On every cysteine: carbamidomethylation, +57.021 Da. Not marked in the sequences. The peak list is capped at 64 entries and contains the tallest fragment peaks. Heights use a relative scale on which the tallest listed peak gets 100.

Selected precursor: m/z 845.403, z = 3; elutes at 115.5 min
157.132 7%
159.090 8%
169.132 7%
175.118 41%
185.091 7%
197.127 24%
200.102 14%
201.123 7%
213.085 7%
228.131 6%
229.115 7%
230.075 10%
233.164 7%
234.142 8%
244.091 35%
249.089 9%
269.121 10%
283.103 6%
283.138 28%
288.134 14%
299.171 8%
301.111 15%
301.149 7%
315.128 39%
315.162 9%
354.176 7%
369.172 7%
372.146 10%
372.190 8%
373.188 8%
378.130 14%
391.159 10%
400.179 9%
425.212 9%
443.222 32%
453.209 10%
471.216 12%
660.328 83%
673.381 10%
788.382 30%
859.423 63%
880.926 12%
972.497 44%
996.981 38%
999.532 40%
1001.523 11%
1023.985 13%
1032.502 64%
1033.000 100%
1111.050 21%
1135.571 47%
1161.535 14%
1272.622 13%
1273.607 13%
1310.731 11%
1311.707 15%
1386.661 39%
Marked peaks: {"y1": 175.118, "y6": 660.328, "y7": 788.382, "y8": 859.423, "y9": 972.497, "y10": 1135.571, "y11": 1272.622, "y12": 1386.661, "y17^2": 996.981, "y18^2": 1032.502, "b3": 200.102, "b4": 315.128, "b5": 372.146, "b6": 471.216, "y18-17^2": 1023.985, "b6-18": 453.209, "a6": 443.222, "int(GVA)": 228.131, "int(GDG)": 230.075, "int(AGD)": 244.091, "int(AGDG)": 301.111, "int(GVAS)": 315.162, "int(LCV)": 373.188, "y18^2 iso1": 1033.000}
What it could be: {"AAGDGVASFLCVNHYIAQPASTER": "probable, 90%"}
PTMs: only the fixed ones
Formula: C109H168N32O36S
Matched intensity: 67%
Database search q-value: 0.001
Measured neutral mass: 2533.187 Da
Order not shown by the fragments: A1-G3, S8-V12, P19-E23

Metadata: The digest was prepared with trypsin. These spectra were measured on Q Exactive.